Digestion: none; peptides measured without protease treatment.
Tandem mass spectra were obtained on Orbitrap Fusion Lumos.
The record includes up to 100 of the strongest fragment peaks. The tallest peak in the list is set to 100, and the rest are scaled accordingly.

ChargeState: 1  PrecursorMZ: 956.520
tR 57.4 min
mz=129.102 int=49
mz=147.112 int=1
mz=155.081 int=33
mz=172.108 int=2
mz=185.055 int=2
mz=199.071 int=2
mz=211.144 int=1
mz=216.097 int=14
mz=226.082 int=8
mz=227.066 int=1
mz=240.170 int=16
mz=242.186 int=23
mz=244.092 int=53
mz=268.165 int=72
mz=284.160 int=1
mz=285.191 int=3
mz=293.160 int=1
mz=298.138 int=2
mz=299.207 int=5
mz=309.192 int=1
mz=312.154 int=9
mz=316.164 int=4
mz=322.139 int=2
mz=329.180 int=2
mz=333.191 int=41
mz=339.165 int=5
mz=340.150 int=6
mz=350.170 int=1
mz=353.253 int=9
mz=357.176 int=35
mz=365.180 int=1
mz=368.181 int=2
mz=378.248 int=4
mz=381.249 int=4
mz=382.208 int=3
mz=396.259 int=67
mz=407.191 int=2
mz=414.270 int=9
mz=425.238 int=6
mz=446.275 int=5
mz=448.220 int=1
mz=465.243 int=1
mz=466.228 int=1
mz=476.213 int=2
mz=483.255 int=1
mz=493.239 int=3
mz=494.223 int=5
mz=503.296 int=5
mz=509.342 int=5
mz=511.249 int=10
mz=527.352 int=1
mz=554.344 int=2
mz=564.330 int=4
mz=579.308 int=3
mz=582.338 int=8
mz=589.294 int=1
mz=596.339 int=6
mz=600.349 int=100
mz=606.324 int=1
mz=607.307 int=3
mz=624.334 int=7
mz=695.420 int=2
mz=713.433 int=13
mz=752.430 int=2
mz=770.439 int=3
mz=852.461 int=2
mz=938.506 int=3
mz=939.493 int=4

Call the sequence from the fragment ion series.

For precursor m/z 956.520 and charge 1+: neutral mass 955.513 Da.

For the y series, read from the C-terminus and start from water plus a proton (19.018):
y2 333.191: +314.173 = maybe K + W; order not shown
y3 446.275: +113.084 = L/I
y4 503.296: +57.021 = G
y5 600.349: +97.053 = P
y6 713.433: +113.084 = L/I
Last y ion to whole peptide (MH+): 243.09 = maybe D + Q, or E + N, or G + W; order not shown

Take a proton (1.007) as the start and read the b series from the N-terminus:
b2 244.092: +243.085 = maybe D + Q, or E + N, or G + W; order not shown
b3 357.176: +113.084 = L/I
b5 511.249: +154.073 = maybe G + P; order not shown
b6 624.334: +113.085 = L/I
b7 752.430: +128.096 = K
Last b -> MH+ - H2O (whole peptide): 186.08 = W

That gives (243.085 Da)LPGLKW; these steps do not settle the rest. Any L could be I.

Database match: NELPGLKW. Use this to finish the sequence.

243.085: NE, 243.086 by calculation
Peptide mass: 955.513 Da (calculated).

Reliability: confident, 99%
What each peak is: 600.349 y5, 268.165 internal LPG, 396.259 internal PGLK, 244.092 b2, 333.191 y2, 357.176 b3, 155.081 internal PG, 242.186 internal LK, 216.097 a2, 713.433 y6, 511.249 b5, 624.334 b6, 596.339 a6, 494.223 b5-NH3, 446.275 y3, 503.296 y4, 299.207 internal GLK, 381.249 internal LPGL, 939.493 parent-NH3, 493.239 b5-H2O, 607.307 b6-NH3, 938.506 parent-H2O, 329.180 a3, 752.430 b7, 483.255 a5, 211.144 internal LP, 606.324 b6-H2O